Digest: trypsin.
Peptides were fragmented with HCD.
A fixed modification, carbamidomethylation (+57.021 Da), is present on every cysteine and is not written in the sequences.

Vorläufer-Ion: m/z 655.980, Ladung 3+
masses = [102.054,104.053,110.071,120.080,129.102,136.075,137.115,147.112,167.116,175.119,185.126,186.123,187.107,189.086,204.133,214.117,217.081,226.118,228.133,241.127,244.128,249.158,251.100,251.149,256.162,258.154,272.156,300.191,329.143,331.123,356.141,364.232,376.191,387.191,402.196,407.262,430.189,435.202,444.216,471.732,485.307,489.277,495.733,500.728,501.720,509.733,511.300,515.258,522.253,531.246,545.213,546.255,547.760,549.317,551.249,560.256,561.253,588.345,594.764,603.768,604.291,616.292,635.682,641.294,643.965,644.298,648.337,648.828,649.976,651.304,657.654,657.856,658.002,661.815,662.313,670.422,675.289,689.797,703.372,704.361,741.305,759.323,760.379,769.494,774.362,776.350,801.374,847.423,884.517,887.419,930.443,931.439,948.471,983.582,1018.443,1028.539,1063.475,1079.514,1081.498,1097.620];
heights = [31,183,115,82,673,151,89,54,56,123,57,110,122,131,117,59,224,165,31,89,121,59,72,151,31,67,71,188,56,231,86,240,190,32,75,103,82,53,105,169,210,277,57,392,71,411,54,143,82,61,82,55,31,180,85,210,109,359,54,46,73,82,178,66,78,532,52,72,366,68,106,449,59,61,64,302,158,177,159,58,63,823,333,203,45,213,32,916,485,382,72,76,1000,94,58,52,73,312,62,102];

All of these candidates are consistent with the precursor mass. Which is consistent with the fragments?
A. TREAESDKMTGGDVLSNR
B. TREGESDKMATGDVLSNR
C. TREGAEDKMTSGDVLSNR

C: TREGAEDKMTSGDVLSNR. A count of matched b and y ions gives 8 for A, 9 for B and 19 for C.

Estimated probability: 99%
What each peak is: 102.05 = imm. E, 104.05 = imm. M, 175.12 = y1, 189.09 = internal TS, 241.13 = b2-17, 244.13 = internal DK, 258.15 = b2, 300.19 = internal VLS, 376.19 = y3, 435.20 = b8-18^2, 444.22 = b4, 489.28 = y4, 500.73 = b9-18^2, 509.73 = b9^2, 515.26 = b5, 551.25 = b10-18^2, 560.26 = b10^2, 588.35 = y5, 594.76 = b11-18^2, 603.77 = b11^2, 644.30 = b6, 649.98 = precursor-18^3, 661.82 = y12^2, 662.31 = y12^2 M+1, 689.80 = b13^2, 703.37 = y6, 741.31 = b7-18, 759.32 = b7, 847.42 = y8, 887.42 = b8, 931.44 = y9-17, 948.47 = y9, 1079.51 = y10